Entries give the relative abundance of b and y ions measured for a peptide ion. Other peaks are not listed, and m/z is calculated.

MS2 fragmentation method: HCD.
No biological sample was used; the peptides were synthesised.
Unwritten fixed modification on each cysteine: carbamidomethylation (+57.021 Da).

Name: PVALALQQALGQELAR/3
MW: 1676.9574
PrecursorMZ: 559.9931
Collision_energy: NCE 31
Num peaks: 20
175.12 22 y1+
197.13 9 b2+
246.16 6 y2+
268.17 18 b3+
337.19 2 y6++
359.24 21 y3+
381.25 18 b4+
393.73 3 y7++
452.29 48 b5+
488.28 15 y4+
565.37 24 b6+
616.34 9 y5+
673.36 100 y6+
693.43 13 b7+
786.45 57 y7+
821.49 5 b8+
857.48 31 y8+
892.53 9 b9+
985.54 12 y9+
1005.61 1 b10+

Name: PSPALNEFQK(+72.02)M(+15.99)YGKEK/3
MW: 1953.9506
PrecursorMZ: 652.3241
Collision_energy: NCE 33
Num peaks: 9
147.11 21 y1+
185.09 36 b2+
353.18 32 b4+
466.27 8 b5+
745.35 33 y11++
801.90 33 y12++
837.41 41 y13++
885.94 100 y14++
929.46 46 y15++

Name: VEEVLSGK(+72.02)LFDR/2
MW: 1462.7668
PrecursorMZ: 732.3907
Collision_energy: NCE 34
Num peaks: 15
175.12 43 y1+
229.12 68 b2+
290.15 7 y2+
358.16 65 b3+
437.21 13 y3+
457.23 6 b4+
504.28 3 y8++
550.30 12 y4+
750.41 5 y5+
807.44 39 y6+
894.47 100 y7+
1007.55 80 y8+
1106.62 26 y9+
1235.66 31 y10+
1364.71 3 y11+

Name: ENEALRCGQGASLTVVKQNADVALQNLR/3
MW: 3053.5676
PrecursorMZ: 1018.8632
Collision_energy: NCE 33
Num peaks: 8
175.12 42 y1+
244.09 10 b2+
288.20 15 y2+
373.14 27 b3+
444.17 13 b4+
1241.66 100 y11+
1306.21 78 y24++
1341.73 29 y25++

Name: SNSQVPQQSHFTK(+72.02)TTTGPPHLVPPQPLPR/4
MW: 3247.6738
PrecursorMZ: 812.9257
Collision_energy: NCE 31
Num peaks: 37
175.12 6 y1+
202.08 50 b2+
272.17 12 y2+
289.11 14 b3+
402.74 13 y7++
417.17 15 b4+
482.31 12 y4+
516.24 20 b5+
547.25 1 b10++
670.38 1 y18+++
674.40 4 y12++
707.42 4 y6+
753.43 3 y14++
804.47 100 y7+
836.78 8 y22+++
854.48 7 y16++
872.42 1 b15++
903.54 15 y8+
911.82 94 y24+++
944.84 21 y25+++
951.45 5 b17++
954.54 2 y17++
987.53 3 y26+++
1005.06 7 y18++
1016.54 27 y27+++
1025.53 2 b28+++
1078.60 3 y19++
1117.04 1 b20++
1147.13 10 y20++
1153.68 1 y10+
1190.64 3 y21++
1250.74 6 y11+
1254.67 1 y22++
1347.79 1 y12+
1367.23 3 y24++
1404.81 1 y13+
1908.07 1 y17+

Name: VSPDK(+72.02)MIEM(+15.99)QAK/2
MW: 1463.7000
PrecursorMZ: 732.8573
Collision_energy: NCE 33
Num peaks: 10
147.11 100 y1+
187.11 12 b2+
218.15 9 y2+
493.24 11 y4+
622.29 24 y5+
639.81 60 y10++
683.32 46 y11++
735.37 20 y6+
866.41 16 y7+
1066.53 15 y8+